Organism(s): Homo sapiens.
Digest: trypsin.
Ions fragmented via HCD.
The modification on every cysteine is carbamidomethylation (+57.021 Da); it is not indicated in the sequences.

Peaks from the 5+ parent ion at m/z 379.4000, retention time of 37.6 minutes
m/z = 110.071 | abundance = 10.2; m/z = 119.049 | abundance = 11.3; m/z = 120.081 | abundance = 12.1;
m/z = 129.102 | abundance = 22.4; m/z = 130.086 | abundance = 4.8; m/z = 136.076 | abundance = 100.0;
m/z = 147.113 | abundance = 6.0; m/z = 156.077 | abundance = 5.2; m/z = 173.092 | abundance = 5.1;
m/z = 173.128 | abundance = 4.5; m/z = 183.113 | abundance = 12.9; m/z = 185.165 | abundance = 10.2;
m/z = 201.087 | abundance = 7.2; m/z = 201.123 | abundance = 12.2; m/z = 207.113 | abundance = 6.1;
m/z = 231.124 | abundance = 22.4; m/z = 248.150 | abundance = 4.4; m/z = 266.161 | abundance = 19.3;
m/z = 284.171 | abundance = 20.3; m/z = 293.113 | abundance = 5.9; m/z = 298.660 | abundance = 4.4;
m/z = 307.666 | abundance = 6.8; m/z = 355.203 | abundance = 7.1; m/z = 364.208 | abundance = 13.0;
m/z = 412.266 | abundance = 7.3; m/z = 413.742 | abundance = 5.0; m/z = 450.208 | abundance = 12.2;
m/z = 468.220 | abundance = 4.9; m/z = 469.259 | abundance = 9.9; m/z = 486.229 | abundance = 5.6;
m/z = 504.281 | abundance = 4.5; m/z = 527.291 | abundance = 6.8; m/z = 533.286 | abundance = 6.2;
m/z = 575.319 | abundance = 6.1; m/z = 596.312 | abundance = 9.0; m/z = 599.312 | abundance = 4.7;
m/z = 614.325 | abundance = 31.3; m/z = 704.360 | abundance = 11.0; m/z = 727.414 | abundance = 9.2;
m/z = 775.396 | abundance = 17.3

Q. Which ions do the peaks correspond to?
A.
y1	147.11
y2	284.17
y3	412.27
y4	527.29
y5	614.33
y5^2+	307.67
y6	727.41
y6^2+	364.21
y7^2+	413.74
b4	504.28
b5	575.32
b6	704.36
b7	775.40
y1-18	129.10
y1-17	130.09
y2-18	266.16
y5-18	596.31
y5-18^2+	298.66
y6-18^2+	355.20
y8-18^2+	469.26
internal-AE-28	173.09
internal-LS-28	173.13
internal-LS-18	183.11
internal-AE	201.09
internal-LS	201.12
internal-YE	293.11
internal-SDKH	468.22
imm H	110.07
imm F	120.08
imm Y	136.08

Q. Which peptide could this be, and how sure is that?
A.
1. FKEVAEAYEVLSDKHK (prob. 0.99)